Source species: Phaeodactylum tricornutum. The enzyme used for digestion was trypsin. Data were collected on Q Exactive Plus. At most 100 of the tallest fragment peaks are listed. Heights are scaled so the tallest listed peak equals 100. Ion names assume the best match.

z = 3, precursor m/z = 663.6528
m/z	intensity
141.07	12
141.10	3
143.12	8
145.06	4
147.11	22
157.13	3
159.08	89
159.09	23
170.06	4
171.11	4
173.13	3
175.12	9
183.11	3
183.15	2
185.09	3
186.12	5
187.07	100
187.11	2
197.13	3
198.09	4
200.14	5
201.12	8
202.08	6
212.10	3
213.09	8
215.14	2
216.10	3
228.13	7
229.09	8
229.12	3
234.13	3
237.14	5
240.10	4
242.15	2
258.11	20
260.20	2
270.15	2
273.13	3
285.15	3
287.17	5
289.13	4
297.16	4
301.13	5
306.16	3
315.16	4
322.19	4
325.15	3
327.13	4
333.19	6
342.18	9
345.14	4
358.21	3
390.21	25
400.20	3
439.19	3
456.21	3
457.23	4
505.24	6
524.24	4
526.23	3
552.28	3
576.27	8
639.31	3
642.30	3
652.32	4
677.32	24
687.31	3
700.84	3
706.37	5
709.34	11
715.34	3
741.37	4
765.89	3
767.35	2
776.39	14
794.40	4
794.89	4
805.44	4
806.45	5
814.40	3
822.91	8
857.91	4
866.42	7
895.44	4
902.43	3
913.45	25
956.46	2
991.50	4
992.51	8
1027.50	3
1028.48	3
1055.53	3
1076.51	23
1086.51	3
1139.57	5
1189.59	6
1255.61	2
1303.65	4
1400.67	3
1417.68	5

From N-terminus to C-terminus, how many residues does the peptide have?
19 amino acid residues.

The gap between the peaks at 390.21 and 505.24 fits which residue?
Taking the difference yields 115.03, in agreement with aspartate (D), residue mass 115.03.

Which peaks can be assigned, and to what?
143.12 is int. GI-CO | 145.06 is int. SG | 147.11 is y1 | 159.08 is a2 | 159.09 is Imm-W | 171.11 is int. GI | 173.13 is int. VT-CO | 183.11 is int. VT-H2O | 187.07 is b2 | 198.09 is int. ASG-H2O | 200.14 is int. IN-CO | 201.12 is int. VT | 202.08 is int. SGG | 216.10 is int. ASG | 228.13 is int. IN | 229.09 is int. NN | 237.14 is int. HV | 240.10 is b3-H2O | 258.11 is b3 | 273.13 is int. YH-CO | 285.15 is int. GIN | 301.13 is int. YH | 327.13 is b4-H2O | 333.19 is y2 | 342.18 is int. INN | 345.14 is b4 | 390.21 is y3 | 400.20 is int. YHV | 457.23 is y8²⁺ | 505.24 is y4 | 576.27 is y5 | 652.32 is y11²⁺ | 677.32 is y6 | 700.84 is y12-NH3²⁺ | 709.34 is y12²⁺ | 765.89 is y13²⁺ | 776.39 is y7 | 794.40 is y14²⁺ | 794.89 is y14²⁺ iso1 | 814.40 is y15-NH3²⁺ | 822.91 is y15²⁺ | 857.91 is y16-NH3²⁺ | 866.42 is y16²⁺ | 1189.59 is y10 | 1303.65 is y11 | 1400.67 is y12-NH3 | 1417.68 is y12

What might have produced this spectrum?
DAASGGINNLYHVTADGWK (prob. 0.99)

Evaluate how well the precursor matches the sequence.
Computed m/z 663.6535, giving -1.1 ppm error.

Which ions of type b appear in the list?
b2, b3 and b4.